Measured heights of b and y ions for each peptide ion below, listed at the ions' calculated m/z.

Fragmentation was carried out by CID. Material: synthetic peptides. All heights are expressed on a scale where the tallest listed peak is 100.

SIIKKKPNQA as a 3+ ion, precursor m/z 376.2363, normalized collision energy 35
201.1234: 14 = b2
218.1135: 1 = y2
279.1557: 1 = y5++
314.2074: 2 = b3
332.1565: 65 = y3
343.2032: 2 = y6++
349.7498: 6 = b6++
398.2762: 3 = b7++
407.2507: 7 = y7++
429.2092: 2 = y4
442.3024: 1 = b4
455.2976: 33 = b8++
463.7927: 100 = y8++
519.3269: 29 = b9++
520.3348: 16 = y9++
557.3042: 1 = y5
685.3992: 2 = y6

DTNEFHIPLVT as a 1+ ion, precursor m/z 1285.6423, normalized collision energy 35
429.2708: 1 = y4
460.1674: 1 = b4
542.3548: 1 = y5
607.2358: 2 = b5
679.4138: 2 = y6
744.2947: 44 = b6
826.4822: 1 = y7
857.3788: 100 = b7
954.4316: 1 = b8
955.5247: 1 = y8
1067.5156: 6 = b9
1069.5676: 1 = y9
1166.5841: 37 = b10
1170.6154: 3 = y10

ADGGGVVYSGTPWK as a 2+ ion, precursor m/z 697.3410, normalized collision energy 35
244.0928: 1 = b3
301.1143: 1 = b4
333.1921: 4 = y2
358.1357: 3 = b5
419.7083: 1 = y7++
430.2449: 77 = y3
457.2041: 23 = b6
469.2425: 1 = y8++
531.2925: 9 = y4
547.2875: 2 = y10++
556.2725: 27 = b7
575.7982: 2 = y11++
588.3140: 19 = y5
604.3090: 13 = y12++
661.8224: 4 = y13++
675.3461: 42 = y6
719.3359: 12 = b8
806.3679: 9 = b9
838.4094: 83 = y7
863.3893: 6 = b10
937.4778: 100 = y8
964.4371: 44 = b11
1036.5463: 7 = y9
1061.4899: 2 = b12
1093.5676: 4 = y10
1150.5891: 3 = y11
1207.6106: 2 = y12
1247.5691: 8 = b13
1322.6376: 1 = y13